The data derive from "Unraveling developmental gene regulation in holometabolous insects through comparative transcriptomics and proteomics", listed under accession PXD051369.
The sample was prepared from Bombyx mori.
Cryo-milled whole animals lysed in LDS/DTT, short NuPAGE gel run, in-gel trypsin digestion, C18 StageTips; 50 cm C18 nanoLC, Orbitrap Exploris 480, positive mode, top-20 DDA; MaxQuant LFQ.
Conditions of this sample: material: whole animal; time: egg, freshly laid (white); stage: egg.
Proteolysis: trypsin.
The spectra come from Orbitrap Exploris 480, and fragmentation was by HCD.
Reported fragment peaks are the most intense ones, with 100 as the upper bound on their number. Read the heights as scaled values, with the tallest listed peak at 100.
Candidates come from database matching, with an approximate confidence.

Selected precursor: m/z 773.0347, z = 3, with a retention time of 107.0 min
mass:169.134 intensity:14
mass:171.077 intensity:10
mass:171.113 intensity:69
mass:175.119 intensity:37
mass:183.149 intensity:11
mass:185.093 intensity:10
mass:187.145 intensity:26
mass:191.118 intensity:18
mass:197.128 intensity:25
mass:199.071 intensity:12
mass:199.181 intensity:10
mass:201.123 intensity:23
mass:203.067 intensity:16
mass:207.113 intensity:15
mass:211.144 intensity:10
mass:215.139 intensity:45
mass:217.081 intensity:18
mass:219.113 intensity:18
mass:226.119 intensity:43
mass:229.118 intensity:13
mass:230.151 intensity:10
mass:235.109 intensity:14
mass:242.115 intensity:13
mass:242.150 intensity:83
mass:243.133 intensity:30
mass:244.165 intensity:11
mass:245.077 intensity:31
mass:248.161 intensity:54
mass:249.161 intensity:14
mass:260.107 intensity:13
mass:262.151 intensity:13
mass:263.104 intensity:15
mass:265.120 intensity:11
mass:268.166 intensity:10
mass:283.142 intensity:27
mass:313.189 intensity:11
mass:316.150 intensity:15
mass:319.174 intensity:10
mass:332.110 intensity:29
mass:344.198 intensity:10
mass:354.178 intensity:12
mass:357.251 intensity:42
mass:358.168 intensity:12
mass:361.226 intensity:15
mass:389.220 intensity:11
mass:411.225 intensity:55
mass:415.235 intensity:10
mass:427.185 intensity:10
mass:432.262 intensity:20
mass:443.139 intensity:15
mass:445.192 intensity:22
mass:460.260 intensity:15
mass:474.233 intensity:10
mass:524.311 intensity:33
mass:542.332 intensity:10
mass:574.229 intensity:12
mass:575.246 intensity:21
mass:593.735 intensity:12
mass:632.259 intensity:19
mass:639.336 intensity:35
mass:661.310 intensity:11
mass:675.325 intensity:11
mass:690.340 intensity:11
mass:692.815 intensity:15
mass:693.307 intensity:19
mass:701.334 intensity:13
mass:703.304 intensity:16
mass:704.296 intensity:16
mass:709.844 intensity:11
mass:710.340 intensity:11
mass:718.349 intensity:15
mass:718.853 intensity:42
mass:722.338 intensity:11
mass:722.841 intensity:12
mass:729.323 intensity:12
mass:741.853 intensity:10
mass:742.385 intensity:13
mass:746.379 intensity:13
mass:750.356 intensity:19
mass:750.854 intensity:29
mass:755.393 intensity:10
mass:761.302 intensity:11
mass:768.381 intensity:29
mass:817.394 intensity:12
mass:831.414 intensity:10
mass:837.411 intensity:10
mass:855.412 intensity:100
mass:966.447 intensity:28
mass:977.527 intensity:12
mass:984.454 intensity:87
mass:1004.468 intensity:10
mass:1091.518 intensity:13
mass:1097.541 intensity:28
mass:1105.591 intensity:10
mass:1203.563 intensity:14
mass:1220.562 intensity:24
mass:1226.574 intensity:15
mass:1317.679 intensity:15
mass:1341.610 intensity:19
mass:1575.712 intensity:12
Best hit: GLAFAGPQSFDELESEDLYTK
Posterior probability: 99%
Mods: none; Precursor mass error: +1.1 ppm; Cleavages seen: 15 of 20; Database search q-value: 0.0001; Source protein: 26S proteasome regulatory subunit 6B (732870, Q1HQC6); Taxon: Bombyx mori; Residues whose order the peaks leave open: G1-L2, G6-Q8, S9-F10, T20-K21
Fragment ions:
y7	855.412
y8	984.454
b3	242.150
b2	171.113
y3	411.225
y2	248.161
int(AGP)	226.119
y5	639.336
y4	524.311
y6	768.381
int(SED)	332.110
y8-H2O	966.447
y9	1097.541
int(GPQ)	283.142
b12	1220.562
int(PQSFD)	575.246
a5	432.262
y11	1341.610
y10	1226.574
a4	361.226
b5	460.260
b8	742.385
b11	1091.518
y13	1575.712
int(AGPQ)	354.178
b4	389.220
y2-H2O	230.151
Likely co-fragmented peptide: SDLEMQYETLQEELM[+15.9949]ALKK (3+, m/z 772.38): b2 203.067, b3 316.150, b4 445.192, b6 704.296, y9 1105.591